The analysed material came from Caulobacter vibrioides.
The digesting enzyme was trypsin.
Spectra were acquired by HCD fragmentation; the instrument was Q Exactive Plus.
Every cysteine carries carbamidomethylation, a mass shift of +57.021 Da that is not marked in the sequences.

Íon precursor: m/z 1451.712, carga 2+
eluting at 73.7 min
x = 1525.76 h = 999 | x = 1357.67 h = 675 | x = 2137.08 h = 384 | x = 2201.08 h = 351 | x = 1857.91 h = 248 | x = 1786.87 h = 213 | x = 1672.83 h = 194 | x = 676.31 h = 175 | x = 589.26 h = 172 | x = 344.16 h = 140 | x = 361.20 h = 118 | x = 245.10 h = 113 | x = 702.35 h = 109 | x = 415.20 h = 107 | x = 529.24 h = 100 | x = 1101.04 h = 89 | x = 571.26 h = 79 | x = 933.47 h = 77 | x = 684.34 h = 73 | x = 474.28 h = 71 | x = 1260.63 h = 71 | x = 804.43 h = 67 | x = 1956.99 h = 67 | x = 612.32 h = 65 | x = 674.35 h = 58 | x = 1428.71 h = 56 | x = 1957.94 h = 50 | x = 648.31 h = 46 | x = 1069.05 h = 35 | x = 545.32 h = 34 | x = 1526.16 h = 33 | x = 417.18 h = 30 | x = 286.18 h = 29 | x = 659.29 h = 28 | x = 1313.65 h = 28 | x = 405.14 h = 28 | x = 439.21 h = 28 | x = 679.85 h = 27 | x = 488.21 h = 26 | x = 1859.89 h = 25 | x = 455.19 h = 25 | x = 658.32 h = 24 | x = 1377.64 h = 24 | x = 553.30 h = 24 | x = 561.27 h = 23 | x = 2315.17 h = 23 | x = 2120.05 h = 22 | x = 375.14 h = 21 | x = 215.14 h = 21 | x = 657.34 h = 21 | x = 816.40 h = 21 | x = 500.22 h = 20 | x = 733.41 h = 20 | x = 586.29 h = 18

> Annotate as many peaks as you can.
internal TL (215.14) | internal PM[Oxidation] (245.10) | internal TLA (286.18) | internal PM[Oxidation]V (344.16) | y2 (361.20) | b4 (405.14) | internal PM[Oxidation]VA (415.20) | y3 (474.28) | b5-18 (500.22) | internal PM[Oxidation]VAN (529.24) | y4 (545.32) | a6 (561.27) | b6-18 (571.26) | b6 (589.26) | a7 (674.35) | internal PM[Oxidation]VANF (676.31) | b7-18 (684.34) | b7 (702.35) | y6 (733.41) | y7 (804.43) | y8 (933.47) | y20^2+ (1101.04) | y11 (1260.63) | b13-64 (1313.65) | y12 (1357.67) | b13 (1377.64) | y13 (1428.71) | y14 (1525.76) | y15 (1672.83) | y16 (1786.87) | y17 (1857.91) | y18 (1956.99) | y20-64 (2137.08) | y20 (2201.08)

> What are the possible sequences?
GMDTLALPM[Oxidation]VANFPAPPTEEASTAIWR
ID confidence: 0.99